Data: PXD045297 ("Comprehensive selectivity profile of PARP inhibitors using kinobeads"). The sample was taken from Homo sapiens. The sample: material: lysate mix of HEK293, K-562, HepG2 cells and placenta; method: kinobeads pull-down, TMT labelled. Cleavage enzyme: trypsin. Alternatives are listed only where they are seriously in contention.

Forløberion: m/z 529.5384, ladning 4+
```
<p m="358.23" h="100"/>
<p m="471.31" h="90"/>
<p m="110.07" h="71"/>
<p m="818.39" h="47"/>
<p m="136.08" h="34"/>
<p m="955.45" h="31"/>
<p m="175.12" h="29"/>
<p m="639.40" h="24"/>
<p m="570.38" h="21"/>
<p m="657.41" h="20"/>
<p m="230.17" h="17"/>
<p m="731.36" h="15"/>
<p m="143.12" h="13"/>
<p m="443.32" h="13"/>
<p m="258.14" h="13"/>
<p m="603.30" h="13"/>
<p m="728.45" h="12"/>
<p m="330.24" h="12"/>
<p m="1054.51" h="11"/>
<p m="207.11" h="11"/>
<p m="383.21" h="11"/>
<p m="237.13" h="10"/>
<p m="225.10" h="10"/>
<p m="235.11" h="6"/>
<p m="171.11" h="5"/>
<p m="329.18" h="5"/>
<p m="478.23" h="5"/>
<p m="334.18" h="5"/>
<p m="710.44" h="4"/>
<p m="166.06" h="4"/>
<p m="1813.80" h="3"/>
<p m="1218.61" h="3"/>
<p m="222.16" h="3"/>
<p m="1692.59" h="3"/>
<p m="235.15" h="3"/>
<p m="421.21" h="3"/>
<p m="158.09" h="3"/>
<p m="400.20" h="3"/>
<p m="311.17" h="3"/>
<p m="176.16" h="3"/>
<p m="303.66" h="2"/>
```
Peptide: (+229.16)-QIVSAVAYVHSQGYAHR, 99%
Molecular formula: C92[13C]4H148N27[15N]O26
Calculated monoisotopic mass: 2114.1224 Da
Precursor mass error: +1.0 ppm
Bonds covered: 12 of 16
From protein: Maternal embryonic leucine zipper kinase (MELK, Q14680)
Protein positions: 115-131
Taxon: Homo sapiens
Order not fixed by the main ion series: V6-Y8, G13-Y14, A15-H16
Fragment annotation:
110.07 immonium H
136.08 immonium Y
143.12 internal AV-CO
158.09 y1-NH3
171.11 internal AV
175.12 y1
207.11 internal AY-CO
225.10 internal HS
230.17 whole tag
235.11 internal AY
237.13 internal VH
258.14 internal VSA
329.18 internal SAVA
330.24 a1
334.18 internal VAY
358.23 b1
383.21 y3
443.32 a2
471.31 b2
478.23 y8 2+
570.38 b3
603.30 y5
639.40 b4-H2O
657.41 b4
710.44 b5-H2O
728.45 b5
731.36 y6
818.39 y7
955.45 y8
1054.51 y9